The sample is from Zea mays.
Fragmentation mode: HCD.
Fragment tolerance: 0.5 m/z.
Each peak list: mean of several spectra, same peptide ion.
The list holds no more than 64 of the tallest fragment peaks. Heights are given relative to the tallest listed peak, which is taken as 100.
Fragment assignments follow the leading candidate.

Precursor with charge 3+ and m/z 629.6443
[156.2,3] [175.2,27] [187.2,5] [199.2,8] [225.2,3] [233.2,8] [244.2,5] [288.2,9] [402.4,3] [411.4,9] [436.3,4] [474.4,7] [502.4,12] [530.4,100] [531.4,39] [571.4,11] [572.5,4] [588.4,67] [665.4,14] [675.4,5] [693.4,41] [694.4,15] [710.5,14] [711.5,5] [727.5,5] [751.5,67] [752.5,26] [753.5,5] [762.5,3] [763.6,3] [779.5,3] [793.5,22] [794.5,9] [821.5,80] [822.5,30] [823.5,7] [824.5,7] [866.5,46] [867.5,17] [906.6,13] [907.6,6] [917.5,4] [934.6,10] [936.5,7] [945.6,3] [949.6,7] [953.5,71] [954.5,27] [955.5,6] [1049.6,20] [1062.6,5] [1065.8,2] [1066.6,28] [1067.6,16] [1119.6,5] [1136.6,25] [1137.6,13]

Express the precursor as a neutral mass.
1885.911 Da = 3 × (m/z − 1.00728).

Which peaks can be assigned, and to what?
- y1, 175.2
- y2, 288.2
- y3, 474.4
- y4, 531.4
- y5, 588.4
- y6, 751.5
- y7, 866.5
- y8, 953.5
- y9, 1066.6
- b4, 530.4
- b5, 693.4
- b6, 821.5
- b6^2+, 411.4
- b7, 934.6
- b9, 1136.6
- y5-17, 571.4
- y8-17, 936.5
- y9-17, 1049.6
- b5-18, 675.4
- b7-17, 917.5
- b9-17, 1119.6
- a5, 665.4
- a6, 793.5
- a4 or b8-18^2+, 502.4
- y5-17 M+1, 572.5
- b5 M+1, 694.4
- y6 M+1, 752.5
- b6 M+1, 822.5
- y7 M+1, 867.5
- y8 M+1, 954.5
- y9 M+1, 1067.6
- b9 M+1, 1137.6

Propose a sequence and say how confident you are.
{"RFPEYQLSDYGGWLR": "secure, 99%"}

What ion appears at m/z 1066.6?
m/z 1066.6 is identified as y9, representing the last 9 residues (LSDYGGWLR), charge 1+.

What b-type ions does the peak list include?
b4, b5, b6, b7 and b9.